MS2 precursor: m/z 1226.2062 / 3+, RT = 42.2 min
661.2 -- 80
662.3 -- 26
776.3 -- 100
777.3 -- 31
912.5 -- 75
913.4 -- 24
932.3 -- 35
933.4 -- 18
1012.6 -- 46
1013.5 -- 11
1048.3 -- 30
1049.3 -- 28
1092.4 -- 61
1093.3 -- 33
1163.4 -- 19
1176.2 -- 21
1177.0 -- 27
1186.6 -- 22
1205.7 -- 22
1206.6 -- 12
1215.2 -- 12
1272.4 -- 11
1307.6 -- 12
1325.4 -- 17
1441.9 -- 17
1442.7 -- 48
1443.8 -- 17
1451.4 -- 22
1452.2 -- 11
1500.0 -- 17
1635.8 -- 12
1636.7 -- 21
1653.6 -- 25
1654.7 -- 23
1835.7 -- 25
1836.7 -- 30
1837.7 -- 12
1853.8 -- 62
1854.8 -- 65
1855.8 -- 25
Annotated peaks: 661.2 is y5, 776.3 is y6 +D, 932.3 is y8 +GV, 1092.4 is y9 +C(+57.02), 912.5 is y15 2+, 1012.6 is y17 2+ +TV, 1176.2 is y20 2+ +NTI, 1325.4 is b11, 1653.6 is b14 +NTI, 1853.8 is b16 +TV, 1451.4 is b25 2+, 1307.6 is b11-H2O, 1636.7 is b14-NH3, 1835.7 is b16-H2O, 662.3 is y5 13C, 777.3 is y6 13C, 933.4 is y8 13C, 1093.3 is y9 13C, 1654.7 is b14 13C, 1836.7 is b16-H2O 13C, 1854.8 is b16 13C
Match: TENFDALEEYLNTITVEEC(+57.02)AEIC(+57.02)GVDPEEMR
Match probability: 90%
Mass error: +1.8 ppm
Intensity explained: 69%
Backbone bonds with an ion: 7 of 30
Precursor neutral mass: 3675.597 Da
Order not fixed by the main ion series: T1-L11, N12-I14, T15-V16, E17-I22, G24-V25, P27-R31

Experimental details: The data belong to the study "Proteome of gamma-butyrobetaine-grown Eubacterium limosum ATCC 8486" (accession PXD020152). Derived from Eubacterium limosum. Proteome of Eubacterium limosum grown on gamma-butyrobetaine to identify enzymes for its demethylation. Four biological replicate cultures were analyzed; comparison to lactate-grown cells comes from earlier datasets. The sample: strain: ATCC 8486; genome: CP019962.1; material: cells; treatment: gamma-butyrobetaine as growth substrate; dose: 50 mM; medium: defined anaerobic low salt medium. Proteins were digested with trypsin. Run on Orbitrap Fusion. Fragment m/z values are accurate only to about 0.5.